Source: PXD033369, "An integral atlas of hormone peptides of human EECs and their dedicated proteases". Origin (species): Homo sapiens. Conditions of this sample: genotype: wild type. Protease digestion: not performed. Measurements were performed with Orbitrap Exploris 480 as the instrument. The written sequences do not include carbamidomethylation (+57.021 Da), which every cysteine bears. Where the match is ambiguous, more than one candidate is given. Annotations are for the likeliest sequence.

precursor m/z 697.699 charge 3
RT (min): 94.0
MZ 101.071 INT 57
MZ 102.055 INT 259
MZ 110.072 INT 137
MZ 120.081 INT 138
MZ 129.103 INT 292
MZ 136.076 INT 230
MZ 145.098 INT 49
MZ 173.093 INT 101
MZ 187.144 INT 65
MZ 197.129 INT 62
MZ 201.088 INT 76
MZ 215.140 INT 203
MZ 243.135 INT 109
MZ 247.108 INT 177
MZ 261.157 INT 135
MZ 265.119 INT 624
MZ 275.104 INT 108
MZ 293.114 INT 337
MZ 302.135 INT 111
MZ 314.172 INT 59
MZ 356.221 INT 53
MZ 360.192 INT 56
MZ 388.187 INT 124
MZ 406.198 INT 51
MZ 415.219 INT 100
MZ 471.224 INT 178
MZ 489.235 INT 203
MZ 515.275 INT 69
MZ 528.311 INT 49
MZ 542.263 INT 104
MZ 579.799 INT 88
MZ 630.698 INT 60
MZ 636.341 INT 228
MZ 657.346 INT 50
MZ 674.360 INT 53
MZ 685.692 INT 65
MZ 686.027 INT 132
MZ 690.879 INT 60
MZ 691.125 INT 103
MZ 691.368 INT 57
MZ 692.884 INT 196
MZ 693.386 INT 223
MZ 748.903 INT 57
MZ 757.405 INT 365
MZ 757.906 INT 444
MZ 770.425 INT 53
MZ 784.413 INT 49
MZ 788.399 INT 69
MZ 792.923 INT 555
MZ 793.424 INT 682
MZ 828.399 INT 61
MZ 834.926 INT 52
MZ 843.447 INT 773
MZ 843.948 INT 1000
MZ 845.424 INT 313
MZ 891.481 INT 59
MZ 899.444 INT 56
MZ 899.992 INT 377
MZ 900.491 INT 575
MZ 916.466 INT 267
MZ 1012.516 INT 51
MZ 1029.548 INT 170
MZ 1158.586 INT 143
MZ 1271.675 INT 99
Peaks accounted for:
- 261.157: y2+
- 674.360: y6+
- 788.399: y7+
- 845.424: y8+
- 916.466: y9+
- 1029.548: y10+
- 515.275: y10++
- 1158.586: y11+
- 579.799: y11++
- 1271.675: y12+
- 636.341: y12++
- 692.884: y13++
- 757.405: y14++
- 792.923: y15++
- 843.447: y16++
- 899.992: y17++
- 293.114: b2+
- 406.198: b3+
- 129.103: y1-H2O+
- 828.399: y8-NH3+
- 899.444: y9-NH3+
- 1012.516: y10-NH3+
- 784.413: y15-NH3++
- 891.481: y17-NH3++
- 275.104: b2-H2O+
- 388.187: b3-H2O+
- 489.235: b4-H2O+
- 102.055: a1+
- 265.119: a2+
- 145.098: int TA-CO
- 173.093: int TA
- 187.144: int LT-CO
- 197.129: int LT-H2O
- 201.088: int AE
- 215.140: int LT
- 243.135: int EI
- 302.135: int TAE
- 314.172: int AEI
- 356.221: int EIL
- 415.219: int LTAE
- 136.076: imm. Y
- 693.386: y13++ 13C
- 757.906: y14++ 13C
- 793.424: y15++ 13C
- 843.948: y16++ 13C
- 900.491: y17++ 13C
Proposed sequence: EYLTAEILELAGNAARDNK
Confidence: 0.99
Lower-ranked matches: n/a
PTMs: none | Molecular formula: C90H147N25O32 | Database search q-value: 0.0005 | Order not fixed by the main ion series: E1-Y2, A14-D17, N18-K19